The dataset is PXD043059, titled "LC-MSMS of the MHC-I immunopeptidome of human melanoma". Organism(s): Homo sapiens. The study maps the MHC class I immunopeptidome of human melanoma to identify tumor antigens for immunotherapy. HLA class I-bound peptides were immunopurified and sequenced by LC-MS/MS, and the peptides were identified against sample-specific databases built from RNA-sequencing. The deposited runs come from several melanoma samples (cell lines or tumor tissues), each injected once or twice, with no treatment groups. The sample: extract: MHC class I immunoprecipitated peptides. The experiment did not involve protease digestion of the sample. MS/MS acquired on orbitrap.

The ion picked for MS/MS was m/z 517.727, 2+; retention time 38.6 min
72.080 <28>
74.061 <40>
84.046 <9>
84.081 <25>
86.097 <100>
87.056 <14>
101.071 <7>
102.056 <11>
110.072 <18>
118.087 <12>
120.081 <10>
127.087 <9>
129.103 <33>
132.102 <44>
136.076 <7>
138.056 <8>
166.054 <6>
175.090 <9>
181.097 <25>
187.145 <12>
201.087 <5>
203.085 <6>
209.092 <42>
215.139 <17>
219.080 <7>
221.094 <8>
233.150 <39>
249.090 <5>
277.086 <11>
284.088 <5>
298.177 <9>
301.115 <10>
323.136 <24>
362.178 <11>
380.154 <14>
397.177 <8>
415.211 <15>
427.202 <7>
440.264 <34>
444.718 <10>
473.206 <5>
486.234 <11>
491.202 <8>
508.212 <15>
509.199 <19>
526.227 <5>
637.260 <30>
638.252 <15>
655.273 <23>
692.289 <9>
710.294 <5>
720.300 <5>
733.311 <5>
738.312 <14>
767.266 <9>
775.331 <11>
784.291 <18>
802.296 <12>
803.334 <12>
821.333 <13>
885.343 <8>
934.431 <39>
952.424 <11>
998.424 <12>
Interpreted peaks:
- 132.102: y1 +L
- 233.150: y2 +T
- 397.177: b4
- 526.227: b5 +E
- 655.273: b6 +E
- 802.296: b7 +M[Oxidation]
- 215.139: y2-H2O
- 362.178: y3-H2O
- 209.092: b2-NH3
- 323.136: b3-NH3
- 380.154: b4-NH3
- 508.212: b5-H2O
- 509.199: b5-NH3
- 637.260: b6-H2O
- 638.252: b6-NH3
- 784.291: b7-H2O
- 885.343: b8-H2O
- 101.071: a1
- 221.094: int. M[Oxidation]T-CO
- 249.090: int. M[Oxidation]T
- 277.086: int. EM[Oxidation]
- 301.115: int. NGE
- 74.061: imm T
- 84.046: imm E-H2O
- 86.097: imm L/I
- 87.056: imm N
- 102.056: imm E
Suggested sequence: QPNGEEM[Oxidation]TL
Assignment confidence: 0.99
Calculated mass: 1033.4386 Da; Cleavages seen: 5 of 8; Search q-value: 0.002; Protein's organism: Homo sapiens